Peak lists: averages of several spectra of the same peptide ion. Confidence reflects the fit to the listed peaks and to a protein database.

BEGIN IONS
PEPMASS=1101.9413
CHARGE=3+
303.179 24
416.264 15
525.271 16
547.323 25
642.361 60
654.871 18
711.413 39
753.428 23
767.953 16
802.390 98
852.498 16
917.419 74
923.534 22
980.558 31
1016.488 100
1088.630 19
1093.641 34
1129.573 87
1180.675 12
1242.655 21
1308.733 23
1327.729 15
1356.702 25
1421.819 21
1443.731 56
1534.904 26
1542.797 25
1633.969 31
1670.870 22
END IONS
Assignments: y2+ (303.18), y3+ (416.26), b11++ (547.32), y5+ (642.36), b13++ (654.87), b14++ (711.41), b7+ (753.43), b15++ (767.95), y6+ (802.39), b8+ (852.50), y7+ (917.42), b9+ (923.53), b10+ (980.56), y8+ (1016.49), b11+ (1093.64), y9+ (1129.57), b12+ (1180.68), y10+ (1242.66), b13+ (1308.73), y11+ (1356.70), b14+ (1421.82), y12+ (1443.73), b15+ (1534.90), y13+ (1542.80), b16+ (1633.97), y14+ (1670.87)
Peptide: SALRPLDVAGLSQLLVQVSNLIVDC(cam)PEIQR
Match confidence: 0.99
Close rivals: -
Modifications: carbamidomethylation on C25
Formula: C144H247N41O45S
Residues the ladder does not order: S1-D7, P26-E27, Q29-R30

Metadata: Organism of origin: Escherichia coli. Ions fragmented via HCD.